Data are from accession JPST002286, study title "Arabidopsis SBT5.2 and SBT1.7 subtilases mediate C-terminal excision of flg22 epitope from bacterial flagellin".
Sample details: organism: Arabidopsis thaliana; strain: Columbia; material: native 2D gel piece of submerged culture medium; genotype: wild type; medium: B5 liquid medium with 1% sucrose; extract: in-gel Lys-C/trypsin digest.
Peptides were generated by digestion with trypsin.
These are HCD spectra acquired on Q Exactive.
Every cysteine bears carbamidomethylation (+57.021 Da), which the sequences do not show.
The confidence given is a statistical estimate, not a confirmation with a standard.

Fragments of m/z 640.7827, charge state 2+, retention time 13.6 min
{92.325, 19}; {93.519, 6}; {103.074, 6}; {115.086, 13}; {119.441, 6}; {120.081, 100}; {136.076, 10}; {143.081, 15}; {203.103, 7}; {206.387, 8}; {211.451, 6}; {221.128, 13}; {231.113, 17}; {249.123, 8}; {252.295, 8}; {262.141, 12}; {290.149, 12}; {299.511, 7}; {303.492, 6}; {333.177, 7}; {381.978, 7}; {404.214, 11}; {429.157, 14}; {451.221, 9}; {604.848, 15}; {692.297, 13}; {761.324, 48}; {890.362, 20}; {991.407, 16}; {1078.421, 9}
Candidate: GSISSAEEETDR (prob. 90%)
Mass error: -1.5 ppm
Cleavages seen: 3 of 11
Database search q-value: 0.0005
Fragment assignments: 290.149 is y2, 761.324 is b8, 890.362 is b9, 991.407 is b10